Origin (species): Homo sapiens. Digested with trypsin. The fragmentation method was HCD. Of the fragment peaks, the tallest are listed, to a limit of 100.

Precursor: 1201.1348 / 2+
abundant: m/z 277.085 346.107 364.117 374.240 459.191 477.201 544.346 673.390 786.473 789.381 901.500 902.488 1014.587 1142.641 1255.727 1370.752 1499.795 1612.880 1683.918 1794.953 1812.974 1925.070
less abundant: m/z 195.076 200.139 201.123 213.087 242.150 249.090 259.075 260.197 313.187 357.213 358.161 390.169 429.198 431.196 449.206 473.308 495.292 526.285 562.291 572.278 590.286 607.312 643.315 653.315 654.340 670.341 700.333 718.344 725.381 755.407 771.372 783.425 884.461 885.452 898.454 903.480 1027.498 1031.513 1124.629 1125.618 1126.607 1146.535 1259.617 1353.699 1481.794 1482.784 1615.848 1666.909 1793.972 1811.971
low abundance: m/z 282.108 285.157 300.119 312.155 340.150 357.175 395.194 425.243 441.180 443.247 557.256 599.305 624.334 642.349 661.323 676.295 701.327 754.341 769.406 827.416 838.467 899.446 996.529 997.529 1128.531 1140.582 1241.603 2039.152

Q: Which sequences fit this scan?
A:
  M(ox)ESILQALEDIQLDLEAVNIK 0.98

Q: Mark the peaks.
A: internal SI (201.123), b2-CH4SO+ (213.087), internal LQ (242.150), a2+ (249.090), b2-H2O+ (259.075), y2+ (260.197), b2+ (277.085), internal AVN (285.157), b3-CH4SO+ (300.119), internal LQA (313.187), internal LED-H2O (340.150), b3-H2O+ (346.107), internal DIQ (357.175), y3-NH3+ (357.213), internal LED (358.161), b3+ (364.117), y3+ (374.240), internal ALED (429.198), internal ESIL (443.247), a4+ (449.206), b4-H2O+ (459.191), y4+ (473.308), b4+ (477.201), b5-CH4SO+ (526.285), y5+ (544.346), a5+ (562.291), b5-H2O+ (572.278), b5+ (590.286), y6+ (673.390), b6-H2O+ (700.333), b6+ (718.344), b7-CH4SO+ (725.381), b7-H2O+ (771.372), y7+ (786.473), b7+ (789.381), b8-CH4SO+ (838.467), b8-H2O+ (884.461), y8+ (901.500), y9+ (1014.587), b9+ (1031.513), y10-H2O+ (1124.629), y10-NH3+ (1125.618), b10-H2O+ (1128.531), y10+ (1142.641), b10+ (1146.535), b11-H2O+ (1241.603), y11+ (1255.727), b11+ (1259.617), y12+ (1370.752), y13-H2O+ (1481.794), y13+ (1499.795), y14+ (1612.880), y15+ (1683.918), y16-H2O+ (1793.972), y16-NH3+ (1794.953), y16+ (1811.971), y16+ M+1 (1812.974), y17+ (1925.070)

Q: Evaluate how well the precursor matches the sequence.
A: Error +3.9 ppm vs. calculated m/z 1201.1302.